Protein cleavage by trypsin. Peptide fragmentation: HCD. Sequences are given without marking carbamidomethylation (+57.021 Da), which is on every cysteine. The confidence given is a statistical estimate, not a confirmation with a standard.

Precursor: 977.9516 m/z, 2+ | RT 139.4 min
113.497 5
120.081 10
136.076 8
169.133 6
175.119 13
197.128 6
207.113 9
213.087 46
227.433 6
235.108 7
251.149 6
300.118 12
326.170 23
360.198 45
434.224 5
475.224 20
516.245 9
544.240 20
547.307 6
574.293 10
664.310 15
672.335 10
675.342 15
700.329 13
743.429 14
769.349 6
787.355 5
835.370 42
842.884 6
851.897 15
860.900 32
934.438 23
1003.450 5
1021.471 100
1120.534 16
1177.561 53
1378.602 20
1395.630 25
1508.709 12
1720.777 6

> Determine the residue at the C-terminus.
Arginine, R.

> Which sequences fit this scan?
1) FSPDLW(+31.99)GVSVCTVDGQR [0.90]

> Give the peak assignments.
1021.47 = b9, 1177.56 = y11, 213.09 = internal PD, 360.20 = y3, 860.90 = y15^2+, 1395.63 = y12, 326.17 = internal PDL, 934.44 = b8, 1378.60 = y12-NH3, 475.22 = y4, 544.24 = internal PDLW(+31.99), 1120.53 = b10, 851.90 = y15-H2O^2+, 675.34 = y6, 700.33 = internal PDLW(+31.99)GV, 175.12 = y1, 300.12 = internal SPD, 1508.71 = y13, 120.08 = imm. F, 574.29 = y5, 207.11 = a2, 235.11 = b2, 1720.78 = y15, 1003.45 = b9-H2O